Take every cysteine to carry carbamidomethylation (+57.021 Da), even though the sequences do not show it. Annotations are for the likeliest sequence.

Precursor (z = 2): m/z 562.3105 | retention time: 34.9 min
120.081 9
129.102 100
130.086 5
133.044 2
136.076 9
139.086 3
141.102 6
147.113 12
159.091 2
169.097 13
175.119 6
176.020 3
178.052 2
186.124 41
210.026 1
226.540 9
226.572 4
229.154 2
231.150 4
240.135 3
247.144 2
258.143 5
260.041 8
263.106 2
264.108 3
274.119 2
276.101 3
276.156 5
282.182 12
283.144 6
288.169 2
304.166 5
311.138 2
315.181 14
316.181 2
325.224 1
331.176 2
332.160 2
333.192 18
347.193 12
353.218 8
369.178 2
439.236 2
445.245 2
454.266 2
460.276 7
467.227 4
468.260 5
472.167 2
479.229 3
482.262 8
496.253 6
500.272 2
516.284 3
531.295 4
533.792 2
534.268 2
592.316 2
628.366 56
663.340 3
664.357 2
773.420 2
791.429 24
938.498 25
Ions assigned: 129.102 (y1-H2O); 628.366 (y6); 186.124 (b2); 938.498 (y8); 791.429 (y7); 333.192 (b3); 315.181 (b3-H2O); 169.097 (b2-NH3); 147.113 (y1); 282.182 (int(PAL)); 347.193 (y3); 136.076 (imm Y); 120.081 (imm F); 482.262 (int(PALAE)); 353.218 (int(PALA)); 460.276 (y4); 496.253 (b4); 283.144 (int(FY-CO)); 130.086 (y1-NH3); 258.143 (y2-H2O); 276.156 (y2); 468.260 (a4); 479.229 (b4-NH3); 311.138 (int(FY)); 773.420 (y7-H2O); 332.160 (int(YPA)); 439.236 (int(KFY)); 445.245 (int(YPAL))
Peptide: GKFYPALAEK
Probability correct: 0.99
Other possibilities: nothing close
Chemical formula: C54H82N12O14 | Cleavages seen: 7 of 9 | Protein: Peptide ABC transporter substrate-binding protein (CBS1_06675, A0ABX5QSF3) | Organism: Fervidobacterium changbaicum | Precursor neutral mass: 1122.606 Da | Specificity: one end was not made by the enzyme | Residues the ladder does not order: G1-K2, P5-A6

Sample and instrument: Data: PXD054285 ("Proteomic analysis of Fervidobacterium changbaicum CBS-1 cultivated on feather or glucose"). Origin (species): Fervidobacterium changbaicum. enzyme=trypsin. Instrument: Orbitrap Exploris 480.